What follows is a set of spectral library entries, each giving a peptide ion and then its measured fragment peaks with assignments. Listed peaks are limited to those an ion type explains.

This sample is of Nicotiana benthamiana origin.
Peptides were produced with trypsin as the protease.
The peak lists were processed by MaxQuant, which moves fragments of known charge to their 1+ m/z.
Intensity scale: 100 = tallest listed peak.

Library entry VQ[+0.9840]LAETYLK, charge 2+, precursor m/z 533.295
102.055(19) (imm. E)
129.102(17) (y1-H2O+)
130.086(8) (y1-NH3+)
136.076(19) (imm. Y)
147.113(15) (y1+)
157.134(7) (int. LA-CO)
173.092(2) (int. AE-CO)
185.128(7) (int. LA)
201.087(4) (int. AE)
201.123(99) (a2+)
215.139(14) (int. Q[+0.9840]L-CO)
229.118(93) (b2+)
242.186(2) (y2-H2O+)
243.134(9) (int. Q[+0.9840]L)
260.197(13) (y2+)
265.118(4) (int. TY)
284.124(2) (int. AET-H2O)
302.134(5) (int. AET)
314.171(3) (int. Q[+0.9840]LA)
342.202(6) (b3+)
376.150(3) (int. ETY-H2O)
378.202(2) (int. TYL)
394.161(2) (int. ETY)
415.219(5) (int. LAET)
423.260(10) (y3+)
465.198(3) (int. AETY)
524.308(19) (y4+)
635.340(2) (y5-H2O+)
653.350(21) (y5+)
706.377(1) (y6-H2O+)
724.388(52) (y6+)
819.462(2) (y7-H2O+)
837.471(100) (y7+)
948.503(9) (y8-H2O+)
966.514(27) (y8+)
Certainty: 99%